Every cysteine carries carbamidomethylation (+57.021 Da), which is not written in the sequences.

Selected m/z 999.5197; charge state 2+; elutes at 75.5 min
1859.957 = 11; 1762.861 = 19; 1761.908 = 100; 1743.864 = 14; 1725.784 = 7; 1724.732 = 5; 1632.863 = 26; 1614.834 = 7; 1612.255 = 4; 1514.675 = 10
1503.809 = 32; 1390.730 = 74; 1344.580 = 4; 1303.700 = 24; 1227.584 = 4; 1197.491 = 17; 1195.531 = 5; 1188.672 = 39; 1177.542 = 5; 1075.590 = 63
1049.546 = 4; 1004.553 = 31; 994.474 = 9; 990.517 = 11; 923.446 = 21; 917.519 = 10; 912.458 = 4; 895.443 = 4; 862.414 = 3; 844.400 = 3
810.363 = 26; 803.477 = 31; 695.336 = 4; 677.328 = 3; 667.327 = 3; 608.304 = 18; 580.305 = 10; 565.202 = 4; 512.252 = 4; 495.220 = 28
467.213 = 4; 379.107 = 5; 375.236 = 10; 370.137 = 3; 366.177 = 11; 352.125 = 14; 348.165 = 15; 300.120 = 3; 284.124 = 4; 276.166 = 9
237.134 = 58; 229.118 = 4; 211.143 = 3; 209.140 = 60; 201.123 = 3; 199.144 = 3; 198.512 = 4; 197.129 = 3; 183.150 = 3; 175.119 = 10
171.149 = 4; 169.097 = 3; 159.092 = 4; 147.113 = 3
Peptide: HVEELSDIASNPFALVTR
Reliability: 0.99
Molecular formula: C88H140N24O29
Share of listed intensity explained: 80%
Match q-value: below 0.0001
Source protein: Heterokaryon incompatibility domain-containing protein (SMACR_03869, A0A8S8ZNV7)
Measured neutral mass: 1997.025 Da
Explained peaks:
y(1)	175.119
internal LS	201.123
a(2)	209.140
internal VE	229.118
b(2)	237.134
y(2)	276.166
b(3)-H2O	348.165
b(3)	366.177
y(3)	375.236
b(4)	495.220
a(5)	580.305
b(5)	608.304
b(6)-H2O	677.328
b(6)	695.336
y(7)	803.477
b(7)	810.363
b(17)(2+)	912.458
y(8)	917.519
b(8)	923.446
p-H2O(2+)	990.517
b(9)	994.474
y(9)	1004.553
y(10)	1075.590
b(11)-H2O	1177.542
y(11)	1188.672
y(12)	1303.700
y(13)	1390.730
y(14)	1503.809
y(15)-H2O	1614.834
y(15)	1632.863
y(16)	1761.908

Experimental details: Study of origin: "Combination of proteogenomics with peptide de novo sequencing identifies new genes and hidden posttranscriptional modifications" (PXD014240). Species: Sordaria macrospora. Experimental condition: strain: R19027 (wild type); genotype: wild type; genome: PRJNA391581; material: mycelium; time: 7 days; medium: BMM liquid medium; method: trypsin digestion, pH 8. The sample was digested using trypsin.